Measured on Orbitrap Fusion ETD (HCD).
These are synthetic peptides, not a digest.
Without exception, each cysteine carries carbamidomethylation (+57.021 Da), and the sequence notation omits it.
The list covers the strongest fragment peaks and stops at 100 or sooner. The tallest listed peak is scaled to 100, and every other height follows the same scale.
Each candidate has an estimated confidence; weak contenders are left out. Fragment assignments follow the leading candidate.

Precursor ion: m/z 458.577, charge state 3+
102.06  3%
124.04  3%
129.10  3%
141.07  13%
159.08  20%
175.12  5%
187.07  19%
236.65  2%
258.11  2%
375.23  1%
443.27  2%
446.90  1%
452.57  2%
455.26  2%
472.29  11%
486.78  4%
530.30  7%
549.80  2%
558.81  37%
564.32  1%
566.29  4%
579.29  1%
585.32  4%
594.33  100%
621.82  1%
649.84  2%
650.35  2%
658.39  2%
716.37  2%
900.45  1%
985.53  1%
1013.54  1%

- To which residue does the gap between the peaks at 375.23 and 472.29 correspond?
  A difference of 97.06 is observed; it matches proline (P), residue mass 97.05.

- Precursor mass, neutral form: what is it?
  First m/z − 1.00728, then × 3: 1372.709 Da.

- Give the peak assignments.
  {"y1 +R": 175.12, "y3 +SI": 375.23, "y4 +P": 472.29, "y4^2+": 236.65, "y6 +SV": 658.39, "y8^2+ +AR": 443.27, "y9^2+ +S": 486.78, "y10^2+ +S": 530.30, "y11^2+ +G": 558.81, "y12^2+ +A": 594.33, "b2 +GE": 187.07, "b3 +A": 258.11, "y4-NH3": 455.26, "y11-H2O^2+": 549.80, "y12-H2O^2+": 585.32, "y13-H2O^2+": 649.84, "a2": 159.08, "prec-H2O^3+": 452.57, "Imm-E": 102.06, "y13-H2O^2+ M+1": 650.35}

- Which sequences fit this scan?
  GEAGSSARSVPSIR (99%)

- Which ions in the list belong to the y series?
  y1, y3, y4, y6, y8, y9, y10, y11 and y12.